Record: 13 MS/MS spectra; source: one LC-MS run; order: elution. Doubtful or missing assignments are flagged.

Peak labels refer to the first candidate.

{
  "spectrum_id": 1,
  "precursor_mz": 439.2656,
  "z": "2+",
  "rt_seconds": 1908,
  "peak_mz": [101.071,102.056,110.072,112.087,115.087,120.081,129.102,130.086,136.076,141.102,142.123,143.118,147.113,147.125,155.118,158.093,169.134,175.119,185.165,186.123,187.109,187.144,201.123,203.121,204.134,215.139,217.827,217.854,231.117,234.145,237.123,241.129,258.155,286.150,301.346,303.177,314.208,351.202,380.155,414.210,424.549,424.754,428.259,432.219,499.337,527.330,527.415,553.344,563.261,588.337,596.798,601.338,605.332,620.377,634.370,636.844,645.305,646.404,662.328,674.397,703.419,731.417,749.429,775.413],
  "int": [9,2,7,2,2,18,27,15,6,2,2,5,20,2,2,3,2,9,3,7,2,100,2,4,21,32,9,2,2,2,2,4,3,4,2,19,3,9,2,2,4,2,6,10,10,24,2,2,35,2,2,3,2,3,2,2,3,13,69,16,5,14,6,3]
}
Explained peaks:
* 129.102 = y1-H2O
* 527.330 = b5
* 204.134 = y2
* 147.113 = y1
* 120.081 = Imm-F
* 674.397 = b6
* 130.086 = y1-NH3
* 731.417 = b7
* 646.404 = a6
* 499.337 = a5
* 351.202 = y3
* 186.123 = y2-H2O
* 428.259 = b4
* 241.129 = b2-NH3
* 258.155 = b2
* 620.377 = y6
* 112.087 = Imm-R-NH3
* 187.109 = y2-NH3
Candidate: TRVAVFGK 0.99
Looks chimeric with: TLVMEQR [z=2] - y1 175.119, b2 215.139, y2 303.177, b3 314.208, y3 432.219, y4 563.261, y5 662.328, y6 775.413

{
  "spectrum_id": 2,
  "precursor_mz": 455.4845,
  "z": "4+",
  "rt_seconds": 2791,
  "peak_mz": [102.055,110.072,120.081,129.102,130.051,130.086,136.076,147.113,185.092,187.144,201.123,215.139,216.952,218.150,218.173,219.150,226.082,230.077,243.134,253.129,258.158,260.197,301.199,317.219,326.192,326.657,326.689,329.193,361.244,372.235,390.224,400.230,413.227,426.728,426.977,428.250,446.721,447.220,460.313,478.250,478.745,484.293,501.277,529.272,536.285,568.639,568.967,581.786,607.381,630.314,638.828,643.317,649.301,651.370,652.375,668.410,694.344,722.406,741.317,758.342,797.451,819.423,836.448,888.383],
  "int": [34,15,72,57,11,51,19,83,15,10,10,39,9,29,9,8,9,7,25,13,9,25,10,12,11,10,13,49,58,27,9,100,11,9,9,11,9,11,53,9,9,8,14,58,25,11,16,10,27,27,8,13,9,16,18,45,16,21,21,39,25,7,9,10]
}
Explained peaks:
* 147.113 = y1
* 129.102 = y1-H2O
* 130.086 = y1-NH3
* 102.055 = Imm-E
* 218.150 = y2
* 630.314 = b10++
* 536.285 = y13+++
* 136.076 = Imm-Y
* 185.092 = a2
* 317.219 = y3
* 568.639 = y14+++
* 428.250 = y4-NH3
* 201.123 = y2-NH3
* 426.977 = y14++++ isotope
* 426.728 = y14++++
Candidate: DPTRIYRMPEDQVAK 0.90
Looks chimeric with: RTAAENDFVTLK [z=3] - b2 258.158, y2 260.197, b3 329.193, y3 361.244, b4 400.230, y4 460.313, b5 529.272, y5 607.381, b6 643.317, y6 722.406, b7 758.342, y7 836.448

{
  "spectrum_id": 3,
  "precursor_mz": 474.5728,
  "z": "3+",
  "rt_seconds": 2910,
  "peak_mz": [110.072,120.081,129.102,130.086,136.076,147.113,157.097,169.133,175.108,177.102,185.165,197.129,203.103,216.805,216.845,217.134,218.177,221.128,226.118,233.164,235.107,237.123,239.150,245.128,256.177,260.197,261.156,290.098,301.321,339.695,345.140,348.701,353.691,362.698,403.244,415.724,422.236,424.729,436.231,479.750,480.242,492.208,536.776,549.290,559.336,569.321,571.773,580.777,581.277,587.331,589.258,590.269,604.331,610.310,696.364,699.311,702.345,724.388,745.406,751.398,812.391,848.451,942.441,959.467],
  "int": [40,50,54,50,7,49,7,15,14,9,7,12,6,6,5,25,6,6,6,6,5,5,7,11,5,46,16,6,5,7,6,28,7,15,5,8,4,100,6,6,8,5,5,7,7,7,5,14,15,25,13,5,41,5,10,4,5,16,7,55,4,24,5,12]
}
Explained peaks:
* 129.102 = y1-H2O
* 120.081 = Imm-F
* 130.086 = y1-NH3
* 147.113 = y1
* 261.156 = y2
* 581.277 = b9++
* 175.108 = a2
* 959.467 = y7
* 136.076 = Imm-Y
* 203.103 = b2
* 610.310 = y9++
* 942.441 = y7-NH3
* 536.776 = y8++
Candidate: TTFLYRYTDNK 0.99
Looks chimeric with: VRFPSHFSSDLK [z=3] - b2 256.177, y2 260.197, b3 403.244, y5 549.290, b5 587.331, b6 724.388

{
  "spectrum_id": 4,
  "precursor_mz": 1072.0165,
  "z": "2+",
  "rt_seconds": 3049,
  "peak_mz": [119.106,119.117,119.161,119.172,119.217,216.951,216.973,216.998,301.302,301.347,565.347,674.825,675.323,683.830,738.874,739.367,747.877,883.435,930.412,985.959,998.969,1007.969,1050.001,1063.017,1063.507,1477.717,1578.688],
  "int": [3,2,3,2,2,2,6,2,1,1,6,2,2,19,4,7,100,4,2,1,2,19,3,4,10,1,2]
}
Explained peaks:
* 747.877 = y12++
* 1063.507 = precursor-NH3++
* 739.367 = y12-NH3++
* 565.347 = y4
* 738.874 = y12-H2O++
* 1063.017 = precursor-H2O++
* 883.435 = y15++
* 998.969 = b17++
* 1578.688 = b14
* 1477.717 = y12-NH3
Candidate: TFEGVDPQNTSMRDVYRK 0.60; or other 0.40

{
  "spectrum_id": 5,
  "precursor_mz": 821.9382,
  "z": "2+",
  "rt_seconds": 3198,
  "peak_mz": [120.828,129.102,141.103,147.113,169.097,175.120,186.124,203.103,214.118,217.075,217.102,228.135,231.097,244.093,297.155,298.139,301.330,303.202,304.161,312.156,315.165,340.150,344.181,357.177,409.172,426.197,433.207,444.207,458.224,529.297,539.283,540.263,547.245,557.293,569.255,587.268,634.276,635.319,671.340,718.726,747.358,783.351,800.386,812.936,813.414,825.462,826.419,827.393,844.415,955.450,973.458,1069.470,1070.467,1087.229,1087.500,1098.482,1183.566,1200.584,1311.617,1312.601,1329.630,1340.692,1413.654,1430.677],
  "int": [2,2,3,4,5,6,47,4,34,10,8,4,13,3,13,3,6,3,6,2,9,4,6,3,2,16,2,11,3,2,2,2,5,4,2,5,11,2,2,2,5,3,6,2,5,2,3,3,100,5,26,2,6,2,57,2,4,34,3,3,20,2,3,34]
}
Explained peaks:
* 813.414 = precursor-NH3++
* 147.113 = y1
* 557.293 = y11-H2O++
* 228.135 = b2
* 303.202 = y3
* 812.936 = precursor-H2O++
* 129.102 = y1-H2O
* 635.319 = b11++
* 825.462 = b7
* 1340.692 = b12
Candidate: NIRQLAEMQNAAGVK 0.90
Looks chimeric with: NVTELNEPLSNEER [z=2] - y1 175.120, b2 214.118, y2 304.161, b3 315.165, y3 433.207, b4 444.207, y4 547.245, b6 671.340, b7 800.386, y7 844.415, y8 973.458, y9 1087.500, y10 1200.584, y11 1329.630, y12 1430.677

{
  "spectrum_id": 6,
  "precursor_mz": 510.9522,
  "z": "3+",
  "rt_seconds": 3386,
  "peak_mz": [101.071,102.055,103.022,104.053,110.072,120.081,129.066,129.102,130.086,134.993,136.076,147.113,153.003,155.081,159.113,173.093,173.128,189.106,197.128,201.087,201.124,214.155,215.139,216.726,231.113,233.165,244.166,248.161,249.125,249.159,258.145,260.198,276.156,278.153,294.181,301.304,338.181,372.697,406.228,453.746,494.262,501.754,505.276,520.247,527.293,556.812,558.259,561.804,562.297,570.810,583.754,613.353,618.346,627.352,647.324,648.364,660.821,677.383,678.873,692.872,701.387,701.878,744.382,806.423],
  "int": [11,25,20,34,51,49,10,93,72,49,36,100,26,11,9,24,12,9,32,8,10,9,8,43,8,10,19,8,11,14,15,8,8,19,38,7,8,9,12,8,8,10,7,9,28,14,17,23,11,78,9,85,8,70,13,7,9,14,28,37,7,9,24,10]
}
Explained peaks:
* 147.113 = y1
* 129.102 = y1-H2O
* 570.810 = b9++
* 130.086 = y1-NH3
* 627.352 = b10++
* 692.872 = b11++
* 104.053 = Imm-M
* 527.293 = b8++
* 678.873 = y11-H2O++
* 102.055 = Imm-E
* 561.804 = b9-H2O++
* 278.153 = y2
* 406.228 = b6++
* 101.071 = Imm-Q
* 562.297 = b9-NH3++
* 618.346 = b10-H2O++
* 505.276 = precursor-NH3+++
Candidate: RQLRQELESLMK 0.90

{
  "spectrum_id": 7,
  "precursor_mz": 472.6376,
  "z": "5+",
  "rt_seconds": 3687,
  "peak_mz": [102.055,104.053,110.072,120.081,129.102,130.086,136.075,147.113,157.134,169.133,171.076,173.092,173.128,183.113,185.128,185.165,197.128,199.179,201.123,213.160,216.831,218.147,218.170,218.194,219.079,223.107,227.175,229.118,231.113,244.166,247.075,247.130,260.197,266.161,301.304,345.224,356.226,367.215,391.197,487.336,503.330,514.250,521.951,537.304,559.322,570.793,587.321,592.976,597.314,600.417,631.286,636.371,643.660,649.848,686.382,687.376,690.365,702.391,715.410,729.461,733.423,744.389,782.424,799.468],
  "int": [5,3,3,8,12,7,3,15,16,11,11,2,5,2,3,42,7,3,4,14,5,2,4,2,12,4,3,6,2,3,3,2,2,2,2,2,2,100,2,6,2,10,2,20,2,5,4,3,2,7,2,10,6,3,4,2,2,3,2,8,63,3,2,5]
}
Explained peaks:
* 157.134 = a2
* 147.113 = y1
* 129.102 = y1-H2O
* 729.461 = y6
* 130.086 = y1-NH3
* 600.417 = y5
* 643.660 = y16+++
* 487.336 = y4
* 102.055 = Imm-E
* 136.075 = Imm-Y
* 185.128 = b2
* 649.848 = y11++
* 110.072 = Imm-H
* 104.053 = Imm-M
* 260.197 = y2
* 356.226 = y6-H2O++
* 521.951 = y13+++
* 782.424 = y13++
Candidate: ALDMSYDHKPEDEVELARIK 0.90
Looks chimeric with: LVPVGYGIK [z=2] - b2 213.160, y5 537.304, y6 636.371, b7 686.382, y7 733.423, b8 799.468

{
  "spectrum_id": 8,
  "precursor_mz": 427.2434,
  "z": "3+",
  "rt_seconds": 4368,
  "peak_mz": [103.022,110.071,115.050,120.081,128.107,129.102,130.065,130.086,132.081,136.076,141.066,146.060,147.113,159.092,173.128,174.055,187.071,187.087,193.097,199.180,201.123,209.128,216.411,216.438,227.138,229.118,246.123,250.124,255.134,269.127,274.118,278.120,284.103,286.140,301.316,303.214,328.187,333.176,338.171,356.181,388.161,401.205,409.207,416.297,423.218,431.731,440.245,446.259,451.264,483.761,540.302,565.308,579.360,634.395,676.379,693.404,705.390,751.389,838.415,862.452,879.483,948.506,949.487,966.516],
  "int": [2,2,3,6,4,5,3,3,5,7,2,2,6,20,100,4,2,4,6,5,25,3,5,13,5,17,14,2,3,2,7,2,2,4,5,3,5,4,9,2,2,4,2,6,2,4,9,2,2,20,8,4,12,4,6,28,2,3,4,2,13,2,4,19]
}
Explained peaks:
* 173.128 = a2
* 693.404 = y5
* 201.123 = b2
* 483.761 = y7++
* 159.092 = Imm-W
* 966.516 = y7
* 246.123 = int SW-CO
* 879.483 = y6
* 579.360 = y4
* 440.245 = y6++
* 540.302 = y8++
* 274.118 = int SW
* 136.076 = Imm-Y
* 676.379 = y5-NH3
* 147.113 = y1
* 416.297 = y3
* 129.102 = y1-H2O
* 949.487 = y7-NH3
* 431.731 = y6-NH3++
* 130.086 = y1-NH3
* 303.214 = y2
* 388.161 = int SWN
* 862.452 = y6-NH3
* 948.506 = y7-H2O
Candidate: SLISWNYLRK 0.99

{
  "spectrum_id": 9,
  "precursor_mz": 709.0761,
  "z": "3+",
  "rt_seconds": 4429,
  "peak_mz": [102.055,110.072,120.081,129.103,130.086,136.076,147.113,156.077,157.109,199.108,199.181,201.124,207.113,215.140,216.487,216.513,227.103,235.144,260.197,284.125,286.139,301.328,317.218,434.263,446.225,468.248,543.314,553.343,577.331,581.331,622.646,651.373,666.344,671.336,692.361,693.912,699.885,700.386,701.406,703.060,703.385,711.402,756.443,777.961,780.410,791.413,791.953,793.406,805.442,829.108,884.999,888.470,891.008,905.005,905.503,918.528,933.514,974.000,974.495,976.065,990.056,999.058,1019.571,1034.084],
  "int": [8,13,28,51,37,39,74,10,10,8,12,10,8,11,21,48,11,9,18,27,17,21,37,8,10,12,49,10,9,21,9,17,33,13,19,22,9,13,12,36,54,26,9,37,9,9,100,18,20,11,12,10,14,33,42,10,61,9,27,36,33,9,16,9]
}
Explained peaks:
* 791.953 = b15++
* 147.113 = y1
* 933.514 = b18++
* 129.103 = y1-H2O
* 543.314 = y5
* 905.503 = b17++ isotope
* 136.076 = Imm-Y
* 317.218 = y3
* 130.086 = y1-NH3
* 905.005 = b17++
* 990.056 = b19++
* 284.125 = int PEG
* 260.197 = y2
* 651.373 = b12++
* 884.999 = y17++
* 227.103 = int PE
* 201.124 = int SI
* 553.343 = b5
* 756.443 = b14++
* 434.263 = b8++
* 199.108 = int PE-CO
* 102.055 = Imm-E
Candidate: RSIPVSARVATYLPAPEGLK 0.99

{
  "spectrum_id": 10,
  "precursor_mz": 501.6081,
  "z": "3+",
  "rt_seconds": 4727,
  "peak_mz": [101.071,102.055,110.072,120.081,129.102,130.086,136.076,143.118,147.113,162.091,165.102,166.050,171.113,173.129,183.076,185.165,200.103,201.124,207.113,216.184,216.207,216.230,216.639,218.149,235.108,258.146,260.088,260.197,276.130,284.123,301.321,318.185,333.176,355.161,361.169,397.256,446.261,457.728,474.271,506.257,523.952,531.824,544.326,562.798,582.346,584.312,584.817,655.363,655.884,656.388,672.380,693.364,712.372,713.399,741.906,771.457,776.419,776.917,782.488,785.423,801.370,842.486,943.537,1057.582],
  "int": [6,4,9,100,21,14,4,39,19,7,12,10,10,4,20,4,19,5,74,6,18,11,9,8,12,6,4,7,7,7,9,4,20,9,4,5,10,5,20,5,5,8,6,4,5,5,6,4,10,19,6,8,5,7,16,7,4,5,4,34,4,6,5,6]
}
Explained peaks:
* 120.081 = Imm-F
* 143.118 = a2
* 129.102 = y1-H2O
* 147.113 = y1
* 130.086 = y1-NH3
* 171.113 = b2
* 110.072 = Imm-H
* 260.197 = y2
* 771.457 = y6
* 101.071 = Imm-Q
* 544.326 = y4
* 672.380 = y5
* 1057.582 = y9
* 842.486 = y7
* 584.817 = y10-NH3++
* 397.256 = y3
* 584.312 = y10-H2O++
* 943.537 = y8
* 655.363 = y5-NH3
* 318.185 = b3
Candidate: GLFQNTAVQFHLK 0.99

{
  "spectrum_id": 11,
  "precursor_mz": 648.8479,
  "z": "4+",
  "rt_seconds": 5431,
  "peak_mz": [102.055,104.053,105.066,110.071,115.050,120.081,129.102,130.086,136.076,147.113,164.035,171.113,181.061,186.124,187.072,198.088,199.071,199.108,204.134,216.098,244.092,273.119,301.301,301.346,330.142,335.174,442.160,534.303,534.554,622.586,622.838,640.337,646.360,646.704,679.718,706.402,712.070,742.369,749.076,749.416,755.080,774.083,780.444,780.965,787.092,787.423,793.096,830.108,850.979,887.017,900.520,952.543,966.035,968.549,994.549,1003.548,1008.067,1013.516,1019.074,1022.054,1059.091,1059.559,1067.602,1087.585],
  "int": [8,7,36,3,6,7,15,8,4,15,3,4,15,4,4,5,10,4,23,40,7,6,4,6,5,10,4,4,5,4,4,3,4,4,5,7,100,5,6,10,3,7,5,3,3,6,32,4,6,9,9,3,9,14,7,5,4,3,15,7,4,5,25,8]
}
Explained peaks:
* 712.070 = y20+++
* 216.098 = b2
* 793.096 = y23+++
* 1067.602 = y20++
* 204.134 = y2
* 147.113 = y1
* 1019.074 = y19++
* 129.102 = y1-H2O
* 968.549 = y18++
* 199.071 = b2-NH3
* 335.174 = y3
* 887.017 = y17++
* 102.055 = Imm-E
* 130.086 = y1-NH3
* 244.092 = int GGE
* 104.053 = Imm-M
* 774.083 = y22+++
* 120.081 = Imm-F
* 115.050 = int GG
* 273.119 = b3
* 330.142 = b4
* 679.718 = y19+++
* 198.088 = b2-H2O
* 186.124 = y2-H2O
* 136.076 = Imm-Y
* 171.113 = int VA
* 442.160 = b5-NH3
* 187.072 = int GE
* 1059.091 = y20-NH3++
* 199.108 = int PT
* 755.080 = y21+++
Candidate: SQGGEPTYNVAVGRAGRVLVFVMGK 0.90

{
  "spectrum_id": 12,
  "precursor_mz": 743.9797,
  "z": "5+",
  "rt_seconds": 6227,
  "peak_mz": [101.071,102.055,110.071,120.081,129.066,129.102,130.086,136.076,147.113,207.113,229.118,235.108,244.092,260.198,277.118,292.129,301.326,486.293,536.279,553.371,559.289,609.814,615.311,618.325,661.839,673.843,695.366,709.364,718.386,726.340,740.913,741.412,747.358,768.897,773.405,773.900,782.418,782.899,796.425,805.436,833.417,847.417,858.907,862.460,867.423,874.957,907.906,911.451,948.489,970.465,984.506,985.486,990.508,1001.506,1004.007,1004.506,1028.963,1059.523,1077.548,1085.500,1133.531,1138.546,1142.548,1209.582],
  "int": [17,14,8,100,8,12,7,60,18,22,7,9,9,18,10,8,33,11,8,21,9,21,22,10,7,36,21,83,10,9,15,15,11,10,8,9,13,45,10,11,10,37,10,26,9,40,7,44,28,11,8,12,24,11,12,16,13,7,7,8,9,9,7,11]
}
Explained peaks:
* 120.081 = Imm-F
* 136.076 = Imm-Y
* 862.460 = y14++
* 990.508 = y24+++
* 207.113 = a2
* 553.371 = y5
* 260.198 = y2
* 147.113 = y1
* 101.071 = Imm-Q
* 741.412 = y12++ isotope
* 740.913 = y12++
* 102.055 = Imm-E
* 129.102 = y1-H2O
* 747.358 = b7
* 796.425 = y13-NH3++
* 858.907 = b15++
* 235.108 = b2
* 726.340 = int PEDLRD
* 110.071 = Imm-H
* 292.129 = b3
* 130.086 = y1-NH3
Candidate: AYGLDNIPEDLRDPFYIDQYEQEHIKPPVIK 0.90

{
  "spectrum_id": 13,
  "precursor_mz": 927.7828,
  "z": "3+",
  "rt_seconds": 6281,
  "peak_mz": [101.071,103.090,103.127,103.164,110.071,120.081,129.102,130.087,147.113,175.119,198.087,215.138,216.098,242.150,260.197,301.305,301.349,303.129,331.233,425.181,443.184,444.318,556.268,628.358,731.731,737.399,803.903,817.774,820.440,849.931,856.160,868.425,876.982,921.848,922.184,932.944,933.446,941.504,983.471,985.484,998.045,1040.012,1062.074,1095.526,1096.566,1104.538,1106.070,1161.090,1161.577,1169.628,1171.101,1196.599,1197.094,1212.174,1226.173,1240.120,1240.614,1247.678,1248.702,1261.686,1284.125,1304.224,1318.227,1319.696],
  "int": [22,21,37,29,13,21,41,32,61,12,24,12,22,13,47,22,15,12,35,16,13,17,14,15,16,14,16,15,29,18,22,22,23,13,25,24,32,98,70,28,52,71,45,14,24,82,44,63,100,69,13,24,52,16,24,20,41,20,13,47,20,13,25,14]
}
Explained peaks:
* 1104.538 = y19++
* 1040.012 = y18++
* 983.471 = y17++
* 1161.090 = y20++
* 1197.094 = y21++ isotope
* 1240.614 = y22++ isotope
* 933.446 = y16++ isotope
* 198.087 = b3-H2O
* 932.944 = y16++
* 1196.599 = y21++
* 868.425 = y15++
* 216.098 = b3
* 1240.120 = y22++
* 803.903 = y14++
* 556.268 = b7-H2O
* 1095.526 = y19-H2O++
* 443.184 = b6-H2O
* 175.119 = y1
* 303.129 = b4
Candidate: GSASSALELTEEELATAEAVRSSWMR 0.90

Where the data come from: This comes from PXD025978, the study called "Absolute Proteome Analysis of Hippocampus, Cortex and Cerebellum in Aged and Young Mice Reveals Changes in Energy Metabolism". The sample was prepared from Mus musculus. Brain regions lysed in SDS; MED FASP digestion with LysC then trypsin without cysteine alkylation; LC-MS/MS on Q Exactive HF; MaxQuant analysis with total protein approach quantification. Digestion enzyme: trypsin. Fragmentation: HCD; instrument: Q Exactive HF.